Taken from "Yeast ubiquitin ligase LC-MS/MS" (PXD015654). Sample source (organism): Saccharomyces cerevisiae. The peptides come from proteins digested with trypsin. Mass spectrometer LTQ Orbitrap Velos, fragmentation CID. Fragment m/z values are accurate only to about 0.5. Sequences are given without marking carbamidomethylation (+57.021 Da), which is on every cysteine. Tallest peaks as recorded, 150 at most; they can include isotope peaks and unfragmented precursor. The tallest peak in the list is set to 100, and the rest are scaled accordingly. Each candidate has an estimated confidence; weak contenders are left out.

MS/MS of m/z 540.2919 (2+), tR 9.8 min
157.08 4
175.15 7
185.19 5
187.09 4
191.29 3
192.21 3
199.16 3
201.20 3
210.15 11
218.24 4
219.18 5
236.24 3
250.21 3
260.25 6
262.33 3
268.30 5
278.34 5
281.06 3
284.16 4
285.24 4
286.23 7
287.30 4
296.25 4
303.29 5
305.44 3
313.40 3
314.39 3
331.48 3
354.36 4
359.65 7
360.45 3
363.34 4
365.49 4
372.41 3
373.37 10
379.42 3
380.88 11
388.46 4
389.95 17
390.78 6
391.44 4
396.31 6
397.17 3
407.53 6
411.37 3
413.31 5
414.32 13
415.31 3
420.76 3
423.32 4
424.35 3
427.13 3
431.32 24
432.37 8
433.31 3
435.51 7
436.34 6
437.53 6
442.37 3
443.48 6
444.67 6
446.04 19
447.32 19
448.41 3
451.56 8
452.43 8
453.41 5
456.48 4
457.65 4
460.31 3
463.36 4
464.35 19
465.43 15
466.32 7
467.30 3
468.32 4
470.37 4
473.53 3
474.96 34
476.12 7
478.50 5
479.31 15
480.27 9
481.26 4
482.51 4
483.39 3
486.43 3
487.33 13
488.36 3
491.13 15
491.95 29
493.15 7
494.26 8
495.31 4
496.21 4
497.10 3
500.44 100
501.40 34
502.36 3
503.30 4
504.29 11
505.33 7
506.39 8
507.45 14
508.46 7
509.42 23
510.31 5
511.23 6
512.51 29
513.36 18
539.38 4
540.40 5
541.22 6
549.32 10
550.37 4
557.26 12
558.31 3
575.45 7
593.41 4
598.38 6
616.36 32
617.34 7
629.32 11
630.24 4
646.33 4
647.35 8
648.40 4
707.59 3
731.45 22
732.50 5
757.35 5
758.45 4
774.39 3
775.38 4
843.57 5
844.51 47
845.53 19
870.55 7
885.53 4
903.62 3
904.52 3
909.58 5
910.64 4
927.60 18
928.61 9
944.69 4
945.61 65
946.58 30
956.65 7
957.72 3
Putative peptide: K(+6.02)TLDENYGK(+6.02)
Chance of being right: 99%
Mods: a heavy SILAC label on K1 and a heavy SILAC label on K9 | Molecular formula: C34[13C]12H74N12O17 | Theoretical neutral mass: 1078.5697 Da | Matched intensity: 28% | Bond coverage: 8 of 8 | Protein: Farnesyl pyrophosphate synthase (ERG20, P08524) | Precursor neutral mass: 1078.569 Da | Residues whose order the peaks leave open: none
Labelled peaks:
- 210.15: y(2)
- 373.37: y(3)
- 487.33: y(4)
- 616.36: y(5)
- 731.45: y(6)
- 844.51: y(7)
- 945.61: y(8)
- 236.24: b(2)
- 464.35: b(4)
- 593.41: b(5)
- 870.55: b(7)
- 927.60: b(8)
- 598.38: y(5)-H2O
- 218.24: b(2)-H2O
- 219.18: b(2)-NH3
- 447.32: b(4)-NH3
- 575.45: b(5)-H2O
- 448.41: b(4)-NH3 13C
- 488.36: y(4) 13C
- 617.34: y(5) 13C
- 732.50: y(6) 13C
- 845.53: y(7) 13C
- 928.61: b(8) 13C
- 946.58: y(8) 13C